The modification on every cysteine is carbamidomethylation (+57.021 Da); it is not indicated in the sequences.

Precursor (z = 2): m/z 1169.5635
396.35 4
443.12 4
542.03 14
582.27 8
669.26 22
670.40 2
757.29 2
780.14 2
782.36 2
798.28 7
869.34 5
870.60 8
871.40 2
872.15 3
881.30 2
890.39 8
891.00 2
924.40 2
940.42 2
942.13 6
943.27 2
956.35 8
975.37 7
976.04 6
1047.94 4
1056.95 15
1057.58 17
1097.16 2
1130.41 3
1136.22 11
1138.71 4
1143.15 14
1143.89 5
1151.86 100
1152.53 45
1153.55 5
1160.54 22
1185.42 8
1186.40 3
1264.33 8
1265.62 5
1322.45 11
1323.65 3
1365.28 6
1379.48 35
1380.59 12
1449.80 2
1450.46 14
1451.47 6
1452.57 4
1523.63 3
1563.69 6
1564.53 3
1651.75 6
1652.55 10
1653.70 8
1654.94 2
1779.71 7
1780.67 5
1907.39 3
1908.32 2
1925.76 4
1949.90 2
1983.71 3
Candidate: QPYAVSELAGHQTSAESWGTGR[Label:13C(6)], near certain
PTMs: a heavy SILAC label on R22
Molecular formula: C94[13C]6H150N30O35
Calculated monoisotopic mass: 2337.1081 Da
Precursor error: +1.9 ppm
Source protein: Large ribosomal subunit protein uL4 (Rpl4, Q9D8E6)
Location: 50-71
Order taken from the database: Q1-P2, A4-V5, S6-E7, G19-R22
Assignments: 396.35 (y4), 582.27 (y5), 669.26 (y6), 798.28 (y7), 869.34 (y8), 956.35 (y9), 1057.58 (y10), 1185.42 (y11), 1322.45 (y12), 1379.48 (y13), 1450.46 (y14), 1563.69 (y15), 1779.71 (y17), 890.39 (y17++), 1949.90 (y19), 975.37 (y19++), 1056.95 (y20++), 780.14 (y7-H2O), 443.12 (b4-NH3), 542.03 (b5-NH3), 757.29 (b7-H2O), 1136.22 (b11-NH3), 1523.63 (b15-NH3), 1651.75 (b16-H2O), 1652.55 (b16-NH3), 1925.76 (b18-NH3), 1160.54 (precursor-H2O++), 670.40 (y6 iso1), 1186.40 (y11 iso1), 1323.65 (y12 iso1), 1380.59 (y13 iso1), 1564.53 (y15 iso1), 1653.70 (b16-NH3 iso1), 1780.67 (y17 iso1)

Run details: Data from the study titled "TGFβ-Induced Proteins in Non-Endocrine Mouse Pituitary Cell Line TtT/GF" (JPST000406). Organism(s): Mus musculus. Proteins were proteolysed with trypsin. Acquired on LTQ Orbitrap. Expect fragment mass errors of up to 0.5 m/z.